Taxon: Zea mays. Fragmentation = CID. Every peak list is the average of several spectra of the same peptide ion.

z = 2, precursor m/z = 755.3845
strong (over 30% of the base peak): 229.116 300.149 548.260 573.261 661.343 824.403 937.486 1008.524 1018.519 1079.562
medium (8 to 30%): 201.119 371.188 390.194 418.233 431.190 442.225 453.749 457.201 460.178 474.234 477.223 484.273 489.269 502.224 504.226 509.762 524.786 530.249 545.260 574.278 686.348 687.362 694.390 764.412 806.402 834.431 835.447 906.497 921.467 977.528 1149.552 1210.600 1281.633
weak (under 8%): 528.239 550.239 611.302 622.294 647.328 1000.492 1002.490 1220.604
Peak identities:
201.12,a2
229.12,b2
300.15,b3
390.19,y4
431.19,b4
474.23,a5
477.22,y5
502.22,b5
530.25,y6-H2O
545.26,a6
548.26,y6
573.26,b6
661.34,y7
686.35,b7
687.36,b7 iso1
806.40,y8-H2O
824.40,y8
937.49,y9
1008.52,y10
1079.56,y11
1210.60,y12
1281.63,y13
Rank 1: DIAMAALYLASDAGK
Match probability: 99%
Monoisotopic mass: 1508.7545 Da; Explained intensity: 68%; Order not shown by the fragments: D1-I2, D12-K15